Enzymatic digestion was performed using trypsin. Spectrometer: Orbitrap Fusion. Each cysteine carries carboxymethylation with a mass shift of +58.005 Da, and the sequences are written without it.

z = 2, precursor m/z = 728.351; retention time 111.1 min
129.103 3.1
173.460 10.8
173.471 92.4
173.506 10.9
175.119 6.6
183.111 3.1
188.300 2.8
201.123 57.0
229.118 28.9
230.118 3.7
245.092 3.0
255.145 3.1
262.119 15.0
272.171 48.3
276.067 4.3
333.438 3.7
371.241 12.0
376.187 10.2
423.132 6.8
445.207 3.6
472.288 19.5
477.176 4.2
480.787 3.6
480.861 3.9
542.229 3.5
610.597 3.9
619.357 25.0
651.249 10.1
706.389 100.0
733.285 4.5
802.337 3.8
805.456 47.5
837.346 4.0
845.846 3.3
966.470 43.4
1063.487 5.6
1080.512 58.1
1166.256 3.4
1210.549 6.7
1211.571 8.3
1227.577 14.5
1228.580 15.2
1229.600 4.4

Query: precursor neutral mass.
The neutral mass is 1454.687 Da, from (m/z − 1.00728) × 2.

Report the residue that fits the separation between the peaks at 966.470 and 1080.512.
Here the gap is 114.042, a match for asparagine (N) with its residue mass of 114.043.

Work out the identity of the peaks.
m/z 175.119: y_1
m/z 201.123: a_2
m/z 229.118: b_2
m/z 255.145: y_2-NH3
m/z 262.119: internal FN
m/z 272.171: y_2
m/z 276.067: internal NC
m/z 371.241: y_3
m/z 376.187: b_3
m/z 423.132: internal FNC
m/z 472.288: y_4
m/z 619.357: y_5
m/z 651.249: b_5
m/z 706.389: y_6
m/z 733.285: b_6-NH3
m/z 805.456: y_7
m/z 837.346: b_7
m/z 966.470: y_8
m/z 1063.487: y_9-NH3
m/z 1080.512: y_9
m/z 1210.549: y_10-NH3
m/z 1227.577: y_10
m/z 1228.580: y_10 M+1

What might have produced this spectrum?
#1 DLFNCVSFTVPR | 99%

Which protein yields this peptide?
Alpha-2-macroglobulin (A2M, A0A8D1JCS4), residues 82 to 93 (other genes whose proteins hold it: 10).